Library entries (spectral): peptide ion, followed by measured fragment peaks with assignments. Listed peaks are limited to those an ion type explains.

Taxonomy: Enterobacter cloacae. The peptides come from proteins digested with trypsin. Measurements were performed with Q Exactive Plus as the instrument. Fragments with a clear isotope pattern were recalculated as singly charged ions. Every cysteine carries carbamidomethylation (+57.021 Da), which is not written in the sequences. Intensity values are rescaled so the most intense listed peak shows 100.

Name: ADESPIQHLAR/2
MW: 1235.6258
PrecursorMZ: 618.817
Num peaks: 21
86.097 39 immonium L/I
101.072 20 immonium Q
102.056 10 immonium E
110.072 12 immonium H
159.077 7 a2
175.119 21 y1
187.072 25 b2
246.158 6 y2
288.120 13 a3
316.115 8 b3
332.111 4 int. DES
359.238 7 y3
403.148 4 b4
427.221 4 int. ESPI
496.302 19 y4
516.782 6 y9-18^2
624.359 22 y5
737.444 8 y6
834.497 100 y7
921.530 39 y8
1165.604 5 y10
Match probability: 0.99

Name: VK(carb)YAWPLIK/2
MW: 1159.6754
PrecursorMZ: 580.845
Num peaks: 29
84.082 38 immonium K-17
86.097 100 immonium L/I
129.103 31 y1-18
130.087 7 y1-17
136.076 26 immonium Y
147.113 13 y1
159.092 9 immonium W
183.150 4 int. PL-28
207.114 3 int. YA-28
211.145 9 int. PL
235.109 4 int. YA
242.186 2 y2-18
254.151 20 b2-17
260.198 10 y2
271.177 23 b2
324.229 7 int. PLI
397.224 3 int. WPL
417.215 3 b3-17
421.187 2 int. YAW
434.241 2 b3
437.252 2 y7-17^2
442.242 4 b7-18^2
468.260 3 int. AWPL
470.335 61 y4
518.240 2 int. YAWP
656.415 20 y5
727.453 29 y6
890.519 75 y7
1044.594 6 y8-17
Match probability: 0.90

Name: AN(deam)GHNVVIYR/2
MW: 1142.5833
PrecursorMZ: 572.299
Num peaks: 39
86.097 14 immonium L/I
110.072 32 immonium H
112.088 4 immonium R-17
136.076 8 immonium Y
158.093 3 y1-17
167.094 3 int. GH-28
175.120 30 y1
195.089 16 int. GH
216.099 29 a3
244.094 3 b3
252.110 5 int. HN
309.131 4 int. GHN
310.117 6 int. N(deam)GH
313.188 3 int. NVV
321.157 8 y2-17
338.184 15 y2
353.157 12 a4
363.141 8 b4-18
381.154 15 b4
408.198 2 int. GHNV
434.243 3 y3-17
442.245 2 y7-17^2
477.184 5 b5-18
478.170 9 b5-17
495.197 10 b5
550.339 54 y4
563.296 22 precursor-18^2
563.790 14 precursor-17^2
594.265 9 b6
649.406 40 y5
693.333 7 b7
746.417 6 y6-17
763.449 100 y6
806.417 3 b8
900.504 8 y7
957.530 53 y8
1055.538 15 y9-17
1072.558 66 y9
1143.593 72 precursor
Match probability: 0.99